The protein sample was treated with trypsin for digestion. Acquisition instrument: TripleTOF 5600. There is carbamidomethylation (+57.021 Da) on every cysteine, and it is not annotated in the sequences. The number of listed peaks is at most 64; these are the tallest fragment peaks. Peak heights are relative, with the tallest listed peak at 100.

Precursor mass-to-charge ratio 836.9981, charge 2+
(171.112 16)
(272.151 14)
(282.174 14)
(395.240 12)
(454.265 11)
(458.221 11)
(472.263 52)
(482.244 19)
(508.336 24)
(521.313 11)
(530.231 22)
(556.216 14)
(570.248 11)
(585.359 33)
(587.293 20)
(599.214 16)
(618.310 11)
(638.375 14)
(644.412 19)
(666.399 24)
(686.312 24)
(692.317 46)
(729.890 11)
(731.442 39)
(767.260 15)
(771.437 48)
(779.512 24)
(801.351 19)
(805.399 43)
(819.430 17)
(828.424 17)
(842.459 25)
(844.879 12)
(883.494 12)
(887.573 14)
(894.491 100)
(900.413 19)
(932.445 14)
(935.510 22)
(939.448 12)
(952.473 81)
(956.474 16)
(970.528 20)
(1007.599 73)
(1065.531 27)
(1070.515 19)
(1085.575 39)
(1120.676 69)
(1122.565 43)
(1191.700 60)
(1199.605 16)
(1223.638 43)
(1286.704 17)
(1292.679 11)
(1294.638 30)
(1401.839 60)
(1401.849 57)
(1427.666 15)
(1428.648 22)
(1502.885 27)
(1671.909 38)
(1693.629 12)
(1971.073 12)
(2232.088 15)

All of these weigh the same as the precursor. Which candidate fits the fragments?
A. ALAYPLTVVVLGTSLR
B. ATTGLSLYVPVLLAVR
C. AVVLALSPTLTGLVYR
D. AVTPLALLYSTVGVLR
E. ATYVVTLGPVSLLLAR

AVTPLALLYSTVGVLR, candidate D. The b and y ions that match come to 0 for A, 0 for B, 2 for C, 13 for D and 0 for E.

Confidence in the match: confident
Fragment assignments: b2+ 171.112 | b3+ 272.151 | y6+ 644.412 | b7+ 666.399 | y7+ 731.442 | b8+ 779.512 | y8+ 894.491 | y9+ 1007.599 | y10+ 1120.676 | y11+ 1191.700 | b13+ 1286.704 | y13+ 1401.849 | y14+ 1502.885